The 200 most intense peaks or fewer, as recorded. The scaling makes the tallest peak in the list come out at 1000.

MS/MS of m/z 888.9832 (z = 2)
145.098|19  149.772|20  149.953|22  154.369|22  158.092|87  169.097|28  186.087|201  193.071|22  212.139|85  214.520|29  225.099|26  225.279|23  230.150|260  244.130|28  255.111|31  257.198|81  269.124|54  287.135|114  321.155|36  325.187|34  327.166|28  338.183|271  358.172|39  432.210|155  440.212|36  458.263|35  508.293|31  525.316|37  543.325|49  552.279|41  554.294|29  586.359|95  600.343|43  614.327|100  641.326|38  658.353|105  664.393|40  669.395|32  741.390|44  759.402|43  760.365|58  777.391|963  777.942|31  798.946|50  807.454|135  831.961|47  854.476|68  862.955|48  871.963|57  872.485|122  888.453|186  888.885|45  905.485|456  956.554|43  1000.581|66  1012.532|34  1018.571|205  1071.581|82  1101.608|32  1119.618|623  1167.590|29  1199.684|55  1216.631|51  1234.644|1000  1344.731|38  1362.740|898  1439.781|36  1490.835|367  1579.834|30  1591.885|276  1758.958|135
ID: NATKKDTIKPQVDRY (99%)
Modified residues: none | Chemical formula: C77H129N23O25 | Calculated monoisotopic mass: 1775.9530 Da | Share of listed intensity explained: 80% | Measured neutral mass: 1775.952 Da | Cleavage: one end was not made by the enzyme
Fragment annotation: 158.092 (a2), 186.087 (b2), 212.139 (TK-H2O internal), 230.150 (TK internal), 244.130 (KD internal), 257.198 (KK internal), 269.124 (b3-H2O), 287.135 (b3), 321.155 (y2-NH3), 325.187 (PQV internal), 338.183 (y2), 440.212 (PQVD internal), 458.263 (KDTI internal), 525.316 (b5-H2O), 543.325 (b5), 552.279 (y4), 641.326 (b6-NH3), 658.353 (b6), 741.390 (b7-H2O), 759.402 (b7), 760.365 (y6-NH3), 777.391 (y6), 831.961 (y14 2+), 854.476 (b8-H2O), 872.485 (b8), 905.485 (y7), 1000.581 (b9), 1018.571 (y8), 1101.608 (y9-H2O), 1119.618 (y9), 1216.631 (y10-H2O), 1234.644 (y10), 1344.731 (y11-H2O), 1362.740 (y11), 1439.781 (b13), 1490.835 (y12), 1591.885 (y13)

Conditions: Species: Caenorhabditis elegans. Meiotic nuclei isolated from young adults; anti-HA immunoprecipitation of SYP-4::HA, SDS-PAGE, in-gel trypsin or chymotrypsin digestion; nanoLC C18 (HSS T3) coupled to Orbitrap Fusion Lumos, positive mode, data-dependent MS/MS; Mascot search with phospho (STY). The sample: strain: syp-4::ha(ie29); gfp::cosa-1(meIs8); genotype: HA-tagged SYP-4, GFP-tagged COSA-1; material: meiotic nuclei from germline; time: young adult (48 hours after L1); medium: peptone-enriched nematode growth medium with E. coli OP50; treatment: bait: anti-HA antibody (SYP-4::HA); extract: anti-HA immunoprecipitation, in-gel digestion. Digestion protease: chymotrypsin.